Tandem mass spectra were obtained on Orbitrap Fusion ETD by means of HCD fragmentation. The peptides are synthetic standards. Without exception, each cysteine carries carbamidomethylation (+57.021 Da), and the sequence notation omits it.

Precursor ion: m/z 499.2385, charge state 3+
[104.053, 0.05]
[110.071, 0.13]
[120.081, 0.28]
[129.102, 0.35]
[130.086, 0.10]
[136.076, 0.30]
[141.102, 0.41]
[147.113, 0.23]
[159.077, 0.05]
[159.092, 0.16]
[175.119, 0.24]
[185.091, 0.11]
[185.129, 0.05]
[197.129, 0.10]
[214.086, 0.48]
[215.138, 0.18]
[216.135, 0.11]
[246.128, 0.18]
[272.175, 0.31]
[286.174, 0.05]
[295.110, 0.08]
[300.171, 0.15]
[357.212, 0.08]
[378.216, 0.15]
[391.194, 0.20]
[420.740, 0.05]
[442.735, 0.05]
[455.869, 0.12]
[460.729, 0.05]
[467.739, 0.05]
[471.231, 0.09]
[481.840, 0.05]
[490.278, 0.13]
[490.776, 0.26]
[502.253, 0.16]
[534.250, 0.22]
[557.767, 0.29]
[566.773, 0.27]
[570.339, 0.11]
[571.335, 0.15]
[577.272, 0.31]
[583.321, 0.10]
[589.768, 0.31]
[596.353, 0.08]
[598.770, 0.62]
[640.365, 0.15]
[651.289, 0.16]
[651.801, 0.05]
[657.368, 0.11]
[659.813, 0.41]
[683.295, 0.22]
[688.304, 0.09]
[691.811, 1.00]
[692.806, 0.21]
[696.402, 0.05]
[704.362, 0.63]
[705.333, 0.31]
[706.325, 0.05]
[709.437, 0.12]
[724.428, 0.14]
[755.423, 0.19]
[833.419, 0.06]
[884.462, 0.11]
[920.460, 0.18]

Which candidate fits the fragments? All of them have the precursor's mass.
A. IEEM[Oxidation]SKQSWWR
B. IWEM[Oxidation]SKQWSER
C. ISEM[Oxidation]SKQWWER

Result: B, IWEM[Oxidation]SKQWSER. The number of matched b and y ions is 2 for A, 11 for B and 2 for C.

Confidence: 99%
Peak annotations:
175.119	y1+
391.194	y3+
577.272	y4+
705.333	y5+
833.419	y6+
920.460	y7+
460.729	y7++
534.250	y8++
598.770	y9++
691.811	y10++
300.171	b2+
688.304	y5-NH3+
502.253	y8-CH4SO++
566.773	y9-CH4SO++
589.768	y9-H2O++
659.813	y10-CH4SO++
683.295	y10-NH3++
272.175	a2+
104.053	immonium M
159.092	immonium W
706.325	y5+ iso1